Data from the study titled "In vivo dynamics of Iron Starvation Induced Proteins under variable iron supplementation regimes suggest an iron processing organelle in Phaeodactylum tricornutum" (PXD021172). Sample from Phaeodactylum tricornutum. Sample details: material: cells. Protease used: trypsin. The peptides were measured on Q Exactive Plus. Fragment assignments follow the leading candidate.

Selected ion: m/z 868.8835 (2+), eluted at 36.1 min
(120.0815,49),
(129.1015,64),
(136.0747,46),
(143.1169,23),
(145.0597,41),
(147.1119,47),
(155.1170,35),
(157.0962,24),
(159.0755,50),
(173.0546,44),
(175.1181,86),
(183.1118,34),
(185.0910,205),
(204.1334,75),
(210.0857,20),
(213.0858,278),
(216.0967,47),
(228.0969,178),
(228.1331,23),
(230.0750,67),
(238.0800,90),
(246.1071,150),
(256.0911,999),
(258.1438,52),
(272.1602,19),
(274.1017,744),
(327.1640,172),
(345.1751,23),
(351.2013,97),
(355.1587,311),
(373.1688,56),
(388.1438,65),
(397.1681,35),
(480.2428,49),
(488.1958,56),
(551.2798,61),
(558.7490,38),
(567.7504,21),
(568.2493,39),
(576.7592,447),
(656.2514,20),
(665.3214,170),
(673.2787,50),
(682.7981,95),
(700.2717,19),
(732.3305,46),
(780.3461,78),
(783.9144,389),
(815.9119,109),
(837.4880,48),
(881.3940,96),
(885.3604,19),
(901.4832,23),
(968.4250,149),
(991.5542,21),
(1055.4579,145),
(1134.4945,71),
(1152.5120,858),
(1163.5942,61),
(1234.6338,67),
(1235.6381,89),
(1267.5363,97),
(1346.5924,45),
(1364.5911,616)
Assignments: 147.1119 y1 +K | 480.2428 y3 +E[Carbamidomethyl]F | 551.2798 y4 +A | 665.3214 y5 +N | 780.3461 y6 +D | 881.3940 y7 +T | 968.4250 y8 +S | 1055.4579 y9 +S | 1152.5120 y10 +P | 576.7592 y10++ | 1267.5363 y11 +D | 1364.5911 y12 +P | 682.7981 y12++ | 732.3305 y13++ +V | 173.0546 b2 +DG | 274.1017 b3 +T | 373.1688 b4 +V | 129.1015 y1-H2O | 1134.4945 y10-H2O | 567.7504 y10-H2O++ | 568.2493 y10-NH3++ | 256.0911 b3-H2O | 355.1587 b4-H2O | 145.0597 a2 | 246.1071 a3 | 345.1751 a4 | 157.0962 internal-PS-CO | 159.0755 internal-GT | 185.0910 internal-PS | 213.0858 internal-PD | 230.0750 internal-DN | 258.1438 internal-GTV | 397.1681 internal-PDPS | 488.1958 internal-PSSTD | 120.0815 immonium F
Top candidate: DGTVPDPSSTDNAE[Carbamidomethyl]FK - 40%; something else - 60%
Observed mass: 1735.752 Da